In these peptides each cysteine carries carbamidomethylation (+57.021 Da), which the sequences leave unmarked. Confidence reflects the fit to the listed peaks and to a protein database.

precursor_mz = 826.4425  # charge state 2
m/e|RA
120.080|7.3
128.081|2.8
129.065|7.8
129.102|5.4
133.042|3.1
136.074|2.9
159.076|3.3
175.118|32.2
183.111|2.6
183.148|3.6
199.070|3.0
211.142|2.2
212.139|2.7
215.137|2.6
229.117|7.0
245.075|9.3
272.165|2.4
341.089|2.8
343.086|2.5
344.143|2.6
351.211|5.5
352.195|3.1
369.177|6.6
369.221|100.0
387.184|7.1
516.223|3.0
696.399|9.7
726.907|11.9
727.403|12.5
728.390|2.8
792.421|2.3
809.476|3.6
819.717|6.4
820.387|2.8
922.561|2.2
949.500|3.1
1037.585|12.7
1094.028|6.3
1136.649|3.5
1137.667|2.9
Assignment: TGIDEVDLIVLDPPR
Reliability: very strong, 99%
Modified residues: none
Elemental formula: C73H122N18O25
Precursor mass error: -7.5 ppm
Species: Streptomyces coelicolor
Measured neutral mass: 1650.870 Da
Fragment assignments:
m/z 159.076: b2
m/z 175.118: y1
m/z 229.117: internal ID
m/z 245.075: internal DE
m/z 272.165: y2
m/z 344.143: internal DEV
m/z 351.211: y3-H2O
m/z 352.195: y3-NH3
m/z 369.177: b4-H2O
m/z 369.221: y3
m/z 387.184: b4
m/z 516.223: b5
m/z 696.399: y6
m/z 809.476: y7
m/z 922.561: y8
m/z 1037.585: y9
m/z 1136.649: y10

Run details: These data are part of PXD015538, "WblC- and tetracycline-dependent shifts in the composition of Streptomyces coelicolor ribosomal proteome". Sample origin: Streptomyces coelicolor A3(2). Sample conditions: strain: A3(2); material: 70S ribosome fraction; genotype: wild type; treatment: untreated. Protein cleavage by trypsin. MS2 spectra: HCD, acquired on Q Exactive.